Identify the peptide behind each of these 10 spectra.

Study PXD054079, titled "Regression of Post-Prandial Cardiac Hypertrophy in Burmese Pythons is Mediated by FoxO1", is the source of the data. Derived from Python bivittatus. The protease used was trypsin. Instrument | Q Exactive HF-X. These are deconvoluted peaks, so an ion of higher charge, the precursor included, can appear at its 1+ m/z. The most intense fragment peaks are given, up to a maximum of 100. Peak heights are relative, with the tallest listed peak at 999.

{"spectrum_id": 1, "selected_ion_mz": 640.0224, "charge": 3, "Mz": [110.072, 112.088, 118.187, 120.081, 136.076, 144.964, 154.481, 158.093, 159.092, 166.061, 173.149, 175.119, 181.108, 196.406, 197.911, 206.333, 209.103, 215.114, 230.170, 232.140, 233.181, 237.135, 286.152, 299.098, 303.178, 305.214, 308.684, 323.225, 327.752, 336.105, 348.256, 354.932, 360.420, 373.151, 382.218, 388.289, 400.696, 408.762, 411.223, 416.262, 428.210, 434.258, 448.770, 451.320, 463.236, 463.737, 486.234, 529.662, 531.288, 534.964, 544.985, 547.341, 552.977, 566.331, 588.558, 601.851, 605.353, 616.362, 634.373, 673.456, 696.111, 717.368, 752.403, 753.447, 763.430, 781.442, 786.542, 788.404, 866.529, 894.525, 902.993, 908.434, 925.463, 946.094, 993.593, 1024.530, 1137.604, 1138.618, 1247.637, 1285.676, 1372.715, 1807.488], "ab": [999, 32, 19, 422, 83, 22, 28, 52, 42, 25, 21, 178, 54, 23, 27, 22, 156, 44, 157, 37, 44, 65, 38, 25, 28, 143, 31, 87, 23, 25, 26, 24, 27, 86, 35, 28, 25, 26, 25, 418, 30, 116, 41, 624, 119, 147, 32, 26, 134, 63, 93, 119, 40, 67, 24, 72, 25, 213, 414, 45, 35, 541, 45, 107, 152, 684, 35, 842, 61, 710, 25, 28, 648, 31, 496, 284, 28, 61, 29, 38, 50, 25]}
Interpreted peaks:
mz,ion
175.119,y1 +R
232.140,y2 +G
303.178,y3 +A
416.262,y4 +L
531.288,y5 +D
717.368,y6 +W
788.404,y7 +A
925.463,y8 +H
463.236,y8²⁺
1024.530,y9 +V
434.258,b1 +[+304.2071]-E
547.341,b2 +L
634.373,b3 +S
781.442,b4 +F
894.525,b5 +L
993.593,b6 +V
158.093,y1-NH3
215.114,y2-NH3
286.152,y3-NH3
908.434,y8-NH3
616.362,b3-H2O
763.430,b4-H2O
753.447,a4
866.529,a5
181.108,internal HA-CO
209.103,internal HA
237.135,internal VH
373.151,internal AWD
486.234,internal AWDL
110.072,imm H
112.088,imm R-NH3
120.081,imm F
159.092,imm W
305.214,cleaved tag
First choice: [+304.2071]-ELSFLVHAWDLAGR (0.99)

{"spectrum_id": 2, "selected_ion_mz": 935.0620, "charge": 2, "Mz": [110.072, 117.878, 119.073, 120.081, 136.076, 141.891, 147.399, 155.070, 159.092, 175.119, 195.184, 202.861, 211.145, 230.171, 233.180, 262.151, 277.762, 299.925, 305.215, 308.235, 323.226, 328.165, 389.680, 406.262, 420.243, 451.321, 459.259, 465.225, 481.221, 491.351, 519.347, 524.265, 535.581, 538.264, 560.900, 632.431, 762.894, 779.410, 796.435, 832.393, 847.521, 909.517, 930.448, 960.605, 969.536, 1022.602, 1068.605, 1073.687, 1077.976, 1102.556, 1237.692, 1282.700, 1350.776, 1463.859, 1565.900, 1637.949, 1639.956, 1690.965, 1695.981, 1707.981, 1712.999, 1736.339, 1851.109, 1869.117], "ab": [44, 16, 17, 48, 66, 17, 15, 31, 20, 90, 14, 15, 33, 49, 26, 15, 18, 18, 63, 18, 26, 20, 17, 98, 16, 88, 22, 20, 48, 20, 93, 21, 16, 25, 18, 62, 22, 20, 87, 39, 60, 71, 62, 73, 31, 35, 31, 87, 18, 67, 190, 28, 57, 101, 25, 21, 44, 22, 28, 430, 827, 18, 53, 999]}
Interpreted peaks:
mz,ion
175.119,y1 +R
796.435,y6
909.517,y7 +L
1022.602,y8 +L
1237.692,y10 +SQ
1350.776,y11 +I
1463.859,y12 +L
406.262,b1 +[+304.2071]-T
519.347,b2 +L
632.431,b3 +I
847.521,b5 +SQ
960.605,b6 +L
1073.687,b7 +L
779.410,y6-NH3
491.351,a2
1869.117,prec
459.259,internal LPFT
120.081,imm F
136.076,imm Y
305.215,cleaved tag
First choice: [+304.2071]-TLISQLLPFTLYR (0.99)

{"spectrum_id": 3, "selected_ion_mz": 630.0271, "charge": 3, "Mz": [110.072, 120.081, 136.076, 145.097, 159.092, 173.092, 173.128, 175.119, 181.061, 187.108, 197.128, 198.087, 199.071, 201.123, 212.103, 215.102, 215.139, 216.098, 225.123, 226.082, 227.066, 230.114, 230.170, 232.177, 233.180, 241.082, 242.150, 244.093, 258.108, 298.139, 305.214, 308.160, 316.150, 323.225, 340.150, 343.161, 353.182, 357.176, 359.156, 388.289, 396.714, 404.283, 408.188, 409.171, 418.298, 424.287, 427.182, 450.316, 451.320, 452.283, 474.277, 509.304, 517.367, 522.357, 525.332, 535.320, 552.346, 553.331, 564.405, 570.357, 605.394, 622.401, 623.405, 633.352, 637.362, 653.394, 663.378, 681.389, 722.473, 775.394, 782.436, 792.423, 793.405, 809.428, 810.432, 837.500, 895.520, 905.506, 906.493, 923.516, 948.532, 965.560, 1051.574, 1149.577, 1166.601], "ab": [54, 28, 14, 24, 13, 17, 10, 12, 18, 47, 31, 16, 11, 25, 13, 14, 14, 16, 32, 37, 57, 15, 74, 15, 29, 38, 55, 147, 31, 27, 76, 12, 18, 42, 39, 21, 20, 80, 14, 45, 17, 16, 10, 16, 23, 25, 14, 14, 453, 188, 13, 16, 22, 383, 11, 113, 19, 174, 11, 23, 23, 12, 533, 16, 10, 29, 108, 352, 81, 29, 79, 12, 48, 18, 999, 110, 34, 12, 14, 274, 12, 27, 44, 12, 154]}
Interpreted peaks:
mz,ion
451.320,y1 +K[+304.2071]
522.357,y2 +A
623.405,y3 +T
722.473,y4 +V
837.500,y5 +D
965.560,y6 +Q
452.283,b1 +[+304.2071]-F
553.331,b2 +T
681.389,b3 +Q
810.432,b4 +E
923.516,b5 +L
1051.574,b6 +Q
1166.601,b7 +D
605.394,y3-H2O
948.532,y6-NH3
474.277,y6-H2O²⁺
535.320,b2-H2O
663.378,b3-H2O
792.423,b4-H2O
793.405,b4-NH3
905.506,b5-H2O
906.493,b5-NH3
1149.577,b7-NH3
424.287,a1
525.332,a2
653.394,a3
782.436,a4
895.520,a5
145.097,internal TA-CO
173.092,internal TA
173.128,internal VT-CO
187.108,internal DV-CO
201.123,internal VT
212.103,internal TQ-H2O
215.102,internal DV
216.098,internal QD-CO
230.114,internal TQ
242.150,internal LQ
244.093,internal QD
258.108,internal QE
298.139,internal DVT-H2O
316.150,internal DVT
343.161,internal QDV
357.176,internal LQD
359.156,internal TQE
120.081,imm F
305.214,cleaved tag
First choice: [+304.2071]-FTQELQDVTAK[+304.2071] (0.99)

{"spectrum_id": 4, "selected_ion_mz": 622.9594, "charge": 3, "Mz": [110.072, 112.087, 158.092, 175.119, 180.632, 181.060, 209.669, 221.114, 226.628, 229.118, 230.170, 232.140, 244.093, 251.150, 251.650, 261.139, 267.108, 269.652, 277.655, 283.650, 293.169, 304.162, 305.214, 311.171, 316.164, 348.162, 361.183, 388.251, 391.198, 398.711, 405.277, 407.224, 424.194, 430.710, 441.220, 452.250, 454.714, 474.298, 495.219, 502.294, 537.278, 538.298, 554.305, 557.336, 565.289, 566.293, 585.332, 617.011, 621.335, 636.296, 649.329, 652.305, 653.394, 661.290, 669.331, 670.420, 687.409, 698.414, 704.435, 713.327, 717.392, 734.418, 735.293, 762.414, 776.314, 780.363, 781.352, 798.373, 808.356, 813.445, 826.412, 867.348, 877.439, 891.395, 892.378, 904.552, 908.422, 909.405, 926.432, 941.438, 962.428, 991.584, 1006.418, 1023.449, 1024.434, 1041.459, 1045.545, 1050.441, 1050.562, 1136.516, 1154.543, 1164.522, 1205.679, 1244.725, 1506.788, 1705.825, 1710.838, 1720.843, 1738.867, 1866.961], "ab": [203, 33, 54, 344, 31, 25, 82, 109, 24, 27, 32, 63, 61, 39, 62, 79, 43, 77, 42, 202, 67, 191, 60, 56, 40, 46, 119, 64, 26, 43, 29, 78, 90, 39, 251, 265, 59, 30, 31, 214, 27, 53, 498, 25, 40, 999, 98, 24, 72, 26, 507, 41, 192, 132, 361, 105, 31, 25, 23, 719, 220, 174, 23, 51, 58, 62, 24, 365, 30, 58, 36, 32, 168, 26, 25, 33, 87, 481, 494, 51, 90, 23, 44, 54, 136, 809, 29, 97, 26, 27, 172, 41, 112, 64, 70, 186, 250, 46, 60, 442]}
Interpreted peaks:
mz,ion
175.119,y1 +R
304.162,y2 +E
441.220,y3 +H
221.114,y3²⁺
554.305,y4 +L
277.655,y4²⁺
669.331,y5 +D
798.373,y6 +E
926.432,y7 +Q
1041.459,y8 +D
1154.543,y9 +I
452.250,b1 +[+304.2071]-M[+15.9949]
566.293,b2 +N
713.327,b3 +M[+15.9949]
826.412,b4 +I
941.438,b5 +D
158.092,y1-NH3
424.194,y3-NH3
537.278,y4-NH3
652.305,y5-NH3
780.363,y6-H2O
781.352,y6-NH3
908.422,y7-H2O
909.405,y7-NH3
454.714,y7-H2O²⁺
1023.449,y8-H2O
1024.434,y8-NH3
502.294,b2-CH4SO
649.329,b3-CH4SO
762.414,b4-CH4SO
877.439,b5-CH4SO
538.298,a2
229.118,internal ID
244.093,internal DQ
251.150,internal LH
267.108,internal HE
495.219,internal EDLH
110.072,imm H
112.087,imm R-NH3
305.214,cleaved tag
First choice: [+304.2071]-M[+15.9949]NM[+15.9949]IDQEDLHER (0.99)

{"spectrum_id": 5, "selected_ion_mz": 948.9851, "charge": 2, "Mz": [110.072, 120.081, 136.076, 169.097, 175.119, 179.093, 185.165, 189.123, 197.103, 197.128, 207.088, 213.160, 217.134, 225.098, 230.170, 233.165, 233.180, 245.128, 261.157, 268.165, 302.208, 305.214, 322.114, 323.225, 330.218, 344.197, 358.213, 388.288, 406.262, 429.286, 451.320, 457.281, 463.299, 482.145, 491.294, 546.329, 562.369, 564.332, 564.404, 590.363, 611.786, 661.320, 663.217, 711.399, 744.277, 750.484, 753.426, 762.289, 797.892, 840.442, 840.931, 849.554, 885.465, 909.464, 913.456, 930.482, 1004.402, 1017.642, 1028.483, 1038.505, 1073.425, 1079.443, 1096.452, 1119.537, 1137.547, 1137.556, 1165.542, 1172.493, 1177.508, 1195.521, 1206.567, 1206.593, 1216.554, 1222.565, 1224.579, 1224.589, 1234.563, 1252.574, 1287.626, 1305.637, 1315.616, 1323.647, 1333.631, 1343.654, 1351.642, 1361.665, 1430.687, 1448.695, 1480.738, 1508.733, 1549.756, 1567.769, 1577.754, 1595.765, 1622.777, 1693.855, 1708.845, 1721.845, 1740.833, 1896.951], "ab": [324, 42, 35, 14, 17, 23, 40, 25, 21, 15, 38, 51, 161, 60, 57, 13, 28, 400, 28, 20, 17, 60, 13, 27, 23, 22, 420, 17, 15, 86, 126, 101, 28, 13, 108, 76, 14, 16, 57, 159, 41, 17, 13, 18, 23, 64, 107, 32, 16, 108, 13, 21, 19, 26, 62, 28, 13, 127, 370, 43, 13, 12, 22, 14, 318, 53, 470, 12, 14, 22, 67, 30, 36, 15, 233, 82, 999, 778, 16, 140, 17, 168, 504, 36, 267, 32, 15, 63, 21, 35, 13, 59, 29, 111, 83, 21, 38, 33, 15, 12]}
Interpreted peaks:
mz,ion
189.123,y2 +VA
302.208,y3 +L
546.329,y5 +PF
491.294,b1 +[+304.2071]-W
590.363,b2 +V
753.426,b3 +Y
913.456,b4 +C[+57.0215]
1028.483,b5 +D
1165.542,b6 +H
1252.574,b7 +S
1351.642,b8 +V
1448.695,b9 +P
1595.765,b10 +F
1708.845,b11 +L
1234.563,b7-H2O
1333.631,b8-H2O
1430.687,b9-H2O
1577.754,b10-H2O
463.299,a1
562.369,a2
885.465,a4
1137.547,a6
1224.579,a7
1323.647,a8
1567.769,a10
185.165,internal LV-CO
197.103,internal HS-CO
197.128,internal VP
207.088,internal HS-H2O
213.160,internal LV
217.134,internal PF-CO
225.098,internal HS
233.165,internal FL-CO
245.128,internal PF
261.157,internal FL
344.197,internal VPF
358.213,internal PFL
457.281,internal VPFL
110.072,imm H
120.081,imm F
136.076,imm Y
305.214,cleaved tag
First choice: [+304.2071]-WVYC[+57.0215]DHSVPFLVA (0.99)

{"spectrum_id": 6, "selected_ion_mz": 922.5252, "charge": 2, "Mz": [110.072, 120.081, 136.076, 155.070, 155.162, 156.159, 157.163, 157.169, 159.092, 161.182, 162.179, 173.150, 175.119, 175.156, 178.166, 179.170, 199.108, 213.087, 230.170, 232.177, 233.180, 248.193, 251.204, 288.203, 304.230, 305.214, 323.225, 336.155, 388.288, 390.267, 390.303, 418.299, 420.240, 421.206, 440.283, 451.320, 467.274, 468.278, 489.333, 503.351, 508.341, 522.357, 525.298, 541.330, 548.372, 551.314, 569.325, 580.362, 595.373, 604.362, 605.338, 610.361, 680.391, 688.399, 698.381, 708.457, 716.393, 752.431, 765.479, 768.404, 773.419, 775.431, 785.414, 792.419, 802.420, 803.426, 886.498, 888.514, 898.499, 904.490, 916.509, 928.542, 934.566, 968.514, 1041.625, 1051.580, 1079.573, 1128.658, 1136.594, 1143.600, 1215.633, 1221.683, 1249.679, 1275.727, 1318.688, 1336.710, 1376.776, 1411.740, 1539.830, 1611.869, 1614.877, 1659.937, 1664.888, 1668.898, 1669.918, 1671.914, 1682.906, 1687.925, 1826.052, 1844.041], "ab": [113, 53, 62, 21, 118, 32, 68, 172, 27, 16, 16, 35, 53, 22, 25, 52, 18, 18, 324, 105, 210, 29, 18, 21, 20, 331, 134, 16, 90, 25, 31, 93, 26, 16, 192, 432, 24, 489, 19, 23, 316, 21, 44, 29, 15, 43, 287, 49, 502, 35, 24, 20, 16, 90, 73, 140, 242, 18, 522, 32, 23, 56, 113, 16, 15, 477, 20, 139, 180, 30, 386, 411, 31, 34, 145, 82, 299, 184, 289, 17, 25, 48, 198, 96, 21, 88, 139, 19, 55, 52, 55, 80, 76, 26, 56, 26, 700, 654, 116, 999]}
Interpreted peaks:
mz,ion
451.320,y1 +K[+304.2071]
508.341,y2 +G
595.373,y3 +S
708.457,y4 +L
765.479,y5 +G
928.542,y6 +Y
1041.625,y7 +L
1128.658,y8 +S
1275.727,y9 +F
1376.776,y10 +T
468.278,b1 +[+304.2071]-Y
569.325,b2 +T
716.393,b3 +F
803.426,b4 +S
916.509,b5 +L
1079.573,b6 +Y
1136.594,b7 +G
1249.679,b8 +L
1336.710,b9 +S
551.314,b2-H2O
698.381,b3-H2O
785.414,b4-H2O
898.499,b5-H2O
1318.688,b9-H2O
440.283,a1
541.330,a2
688.399,a3
775.431,a4
888.514,a5
1051.580,a6
1221.683,a8
1844.041,prec
336.155,internal TFS
421.206,internal SLYG
120.081,imm F
136.076,imm Y
305.214,cleaved tag
First choice: [+304.2071]-YTFSLYGLSGK[+304.2071] (0.99)

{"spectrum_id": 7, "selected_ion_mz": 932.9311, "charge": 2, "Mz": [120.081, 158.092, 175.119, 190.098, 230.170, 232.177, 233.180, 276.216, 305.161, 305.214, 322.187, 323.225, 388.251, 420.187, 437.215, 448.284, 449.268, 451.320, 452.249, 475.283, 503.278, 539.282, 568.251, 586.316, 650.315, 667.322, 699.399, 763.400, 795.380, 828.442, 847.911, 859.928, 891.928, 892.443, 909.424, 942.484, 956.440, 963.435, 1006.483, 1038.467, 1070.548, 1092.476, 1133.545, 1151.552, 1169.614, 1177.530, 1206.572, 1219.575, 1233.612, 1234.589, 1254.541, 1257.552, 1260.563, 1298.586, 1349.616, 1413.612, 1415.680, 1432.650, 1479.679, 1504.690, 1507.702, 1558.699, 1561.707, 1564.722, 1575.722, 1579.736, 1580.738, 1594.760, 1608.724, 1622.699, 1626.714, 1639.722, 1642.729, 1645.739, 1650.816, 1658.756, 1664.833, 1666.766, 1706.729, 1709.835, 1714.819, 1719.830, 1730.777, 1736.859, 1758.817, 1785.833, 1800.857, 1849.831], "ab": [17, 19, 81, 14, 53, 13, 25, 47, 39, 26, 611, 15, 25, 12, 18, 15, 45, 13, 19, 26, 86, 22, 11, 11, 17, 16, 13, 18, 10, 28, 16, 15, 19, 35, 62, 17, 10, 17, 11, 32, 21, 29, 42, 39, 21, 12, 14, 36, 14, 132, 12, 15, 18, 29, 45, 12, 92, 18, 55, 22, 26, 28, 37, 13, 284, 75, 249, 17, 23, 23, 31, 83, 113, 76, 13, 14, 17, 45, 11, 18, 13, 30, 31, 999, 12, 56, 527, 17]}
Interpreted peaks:
mz,ion
175.119,y1 +R
322.187,y2 +F
437.215,y3 +D
568.251,y4 +M
667.322,y5 +V
795.380,y6 +Q
909.424,y7 +N
1038.467,y8 +E
1151.552,y9 +L
1298.586,y10 +M[+15.9949]
1413.612,y11 +D
452.249,b1 +[+304.2071]-M[+15.9949]
956.440,b5
158.092,y1-NH3
305.161,y2-NH3
420.187,y3-NH3
1133.545,y9-H2O
1234.589,y10-CH4SO
1349.616,y11-CH4SO
503.278,b2-CH4SO
650.315,b3-CH4SO
763.400,b4-CH4SO
892.443,b5-CH4SO
1006.483,b6-CH4SO
1233.612,b8-CH4SO
1479.679,b10-CH4SO
539.282,a2
120.081,imm F
305.214,cleaved tag
First choice: [+304.2071]-M[+15.9949]DM[+15.9949]LENQVMDFR (0.99)

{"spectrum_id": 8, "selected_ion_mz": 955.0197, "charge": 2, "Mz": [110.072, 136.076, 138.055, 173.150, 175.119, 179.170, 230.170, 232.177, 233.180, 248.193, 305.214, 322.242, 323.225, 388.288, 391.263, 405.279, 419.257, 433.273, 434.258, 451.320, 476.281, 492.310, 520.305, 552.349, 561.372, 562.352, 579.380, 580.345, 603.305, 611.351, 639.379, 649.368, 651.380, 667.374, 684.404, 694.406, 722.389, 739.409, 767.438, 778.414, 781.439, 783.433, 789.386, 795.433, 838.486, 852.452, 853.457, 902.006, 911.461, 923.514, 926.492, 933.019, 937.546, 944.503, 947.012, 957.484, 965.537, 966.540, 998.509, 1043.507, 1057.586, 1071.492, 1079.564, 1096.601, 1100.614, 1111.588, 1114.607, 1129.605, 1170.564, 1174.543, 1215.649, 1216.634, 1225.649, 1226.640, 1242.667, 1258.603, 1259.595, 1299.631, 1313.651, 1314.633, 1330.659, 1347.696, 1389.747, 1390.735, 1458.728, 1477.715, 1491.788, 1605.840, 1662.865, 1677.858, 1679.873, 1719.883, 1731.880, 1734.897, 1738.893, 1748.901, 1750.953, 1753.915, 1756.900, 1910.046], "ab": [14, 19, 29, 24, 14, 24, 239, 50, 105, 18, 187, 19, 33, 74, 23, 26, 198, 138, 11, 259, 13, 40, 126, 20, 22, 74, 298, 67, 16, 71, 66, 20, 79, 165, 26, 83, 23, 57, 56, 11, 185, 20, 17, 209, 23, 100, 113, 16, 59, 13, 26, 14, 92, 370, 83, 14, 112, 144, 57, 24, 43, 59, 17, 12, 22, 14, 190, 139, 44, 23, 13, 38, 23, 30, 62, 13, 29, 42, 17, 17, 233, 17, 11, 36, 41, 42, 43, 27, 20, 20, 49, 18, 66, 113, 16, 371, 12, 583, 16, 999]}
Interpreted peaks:
mz,ion
451.320,y1 +K[+304.2071]
579.380,y2 +Q
694.406,y3 +D
781.439,y4 +S
944.503,y5 +Y
1057.586,y6 +I
1114.607,y7 +G
1242.667,y8 +Q
419.257,b1 +[+304.2071]-N
520.305,b2 +T
667.374,b3 +F
795.433,b4 +Q
852.452,b5 +G
965.537,b6 +I
1330.659,b9 +YSD
1458.728,b10 +Q
561.372,y2-H2O
562.352,y2-NH3
926.492,y5-H2O
1096.601,y7-H2O
1225.649,y8-NH3
649.368,b3-H2O
391.263,a1
492.310,a2
639.379,a3
767.438,a4
937.546,a6
136.076,imm Y
305.214,cleaved tag
First choice: [+304.2071]-NTFQGIYSDQK[+304.2071] (0.99)

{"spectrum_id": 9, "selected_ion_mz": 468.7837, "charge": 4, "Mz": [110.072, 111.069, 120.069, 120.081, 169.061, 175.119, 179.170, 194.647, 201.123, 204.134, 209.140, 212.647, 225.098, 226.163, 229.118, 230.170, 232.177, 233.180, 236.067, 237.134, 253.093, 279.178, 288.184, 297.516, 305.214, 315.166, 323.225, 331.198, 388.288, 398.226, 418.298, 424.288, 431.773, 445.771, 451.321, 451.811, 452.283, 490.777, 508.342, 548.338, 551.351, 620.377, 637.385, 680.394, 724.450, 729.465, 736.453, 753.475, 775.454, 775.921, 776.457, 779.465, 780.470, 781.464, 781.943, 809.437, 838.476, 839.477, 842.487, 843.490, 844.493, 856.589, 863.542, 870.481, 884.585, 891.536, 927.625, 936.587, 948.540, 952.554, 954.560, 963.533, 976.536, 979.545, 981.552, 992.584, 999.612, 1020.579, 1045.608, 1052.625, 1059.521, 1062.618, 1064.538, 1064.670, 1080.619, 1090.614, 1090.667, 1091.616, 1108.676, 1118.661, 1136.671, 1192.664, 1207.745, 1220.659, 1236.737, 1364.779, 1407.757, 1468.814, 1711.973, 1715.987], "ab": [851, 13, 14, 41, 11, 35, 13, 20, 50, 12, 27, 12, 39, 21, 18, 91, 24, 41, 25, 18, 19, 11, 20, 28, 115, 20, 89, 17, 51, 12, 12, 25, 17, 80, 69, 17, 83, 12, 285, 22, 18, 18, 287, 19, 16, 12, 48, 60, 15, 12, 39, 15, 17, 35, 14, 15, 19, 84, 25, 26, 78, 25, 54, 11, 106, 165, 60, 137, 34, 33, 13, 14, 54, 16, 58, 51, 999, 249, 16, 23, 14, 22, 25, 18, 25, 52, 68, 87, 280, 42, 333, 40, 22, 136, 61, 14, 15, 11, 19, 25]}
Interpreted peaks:
mz,ion
451.321,y1 +K[+304.2071]
226.163,y1²⁺
508.342,y2 +G
637.385,y3 +E
736.453,y4 +V
452.283,b1 +[+304.2071]-F
884.585,b2 +K[+304.2071]
999.612,b3 +D
1136.671,b4 +H
1364.779,b6 +VE
1118.661,b4-H2O
424.288,a1
856.589,a2
1108.676,a4
201.123,internal VE-CO
209.140,internal HV-CO
225.098,internal DH-CO
229.118,internal VE
237.134,internal HV
253.093,internal DH
548.338,internal K[+304.2071]D
110.072,imm H
120.081,imm F
305.214,cleaved tag
First choice: [+304.2071]-FK[+304.2071]DHVEGK[+304.2071] (0.99)

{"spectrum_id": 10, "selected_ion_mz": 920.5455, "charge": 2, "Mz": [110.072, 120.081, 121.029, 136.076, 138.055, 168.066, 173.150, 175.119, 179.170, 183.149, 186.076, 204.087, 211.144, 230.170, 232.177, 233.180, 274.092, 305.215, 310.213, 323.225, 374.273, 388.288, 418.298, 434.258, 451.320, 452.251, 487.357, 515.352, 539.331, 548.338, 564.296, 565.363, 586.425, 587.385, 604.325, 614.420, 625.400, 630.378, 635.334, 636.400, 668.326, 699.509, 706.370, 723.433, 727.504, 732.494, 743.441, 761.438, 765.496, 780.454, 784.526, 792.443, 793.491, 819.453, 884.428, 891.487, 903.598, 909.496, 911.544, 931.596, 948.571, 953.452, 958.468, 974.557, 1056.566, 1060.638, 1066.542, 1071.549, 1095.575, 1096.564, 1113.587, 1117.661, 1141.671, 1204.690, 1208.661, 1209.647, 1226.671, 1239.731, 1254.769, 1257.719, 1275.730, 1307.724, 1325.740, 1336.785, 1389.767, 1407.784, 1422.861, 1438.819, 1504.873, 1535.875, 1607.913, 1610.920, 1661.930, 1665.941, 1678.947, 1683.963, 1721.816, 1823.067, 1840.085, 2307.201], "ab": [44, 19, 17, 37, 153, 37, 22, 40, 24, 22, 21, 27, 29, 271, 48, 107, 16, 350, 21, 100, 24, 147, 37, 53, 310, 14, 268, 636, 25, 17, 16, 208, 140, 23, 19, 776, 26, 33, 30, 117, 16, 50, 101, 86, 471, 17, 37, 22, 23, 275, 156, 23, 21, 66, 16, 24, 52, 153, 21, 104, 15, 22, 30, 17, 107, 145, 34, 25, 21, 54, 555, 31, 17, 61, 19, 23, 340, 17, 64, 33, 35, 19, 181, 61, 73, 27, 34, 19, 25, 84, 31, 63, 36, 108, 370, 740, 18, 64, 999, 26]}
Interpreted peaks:
mz,ion
451.320,y1 +K[+304.2071]
565.363,y2 +N
636.400,y3 +A
723.433,y4 +S
780.454,y5 +G
909.496,y6 +E
1056.566,y7 +F
1113.587,y8 +G
1226.671,y9 +I
1325.740,y10 +V
1438.819,y11 +I
515.352,b2 +[+304.2071]-PI
614.420,b3 +V
727.504,b4 +I
784.526,b5 +G
931.596,b6 +F
1060.638,b7 +E
1117.661,b8 +G
1204.690,b9 +S
1275.730,b10 +A
1389.767,b11 +N
548.338,y2-NH3
891.487,y6-H2O
1095.575,y8-H2O
1096.564,y8-NH3
1208.661,y9-H2O
1209.647,y9-NH3
1307.724,y10-H2O
1257.719,b10-H2O
374.273,a1
487.357,a2
586.425,a3
699.509,a4
903.598,a6
911.544,prec-H2O²⁺
1840.085,prec
120.081,imm F
305.215,cleaved tag
First choice: [+304.2071]-PIVIGFEGSANK[+304.2071] (0.99)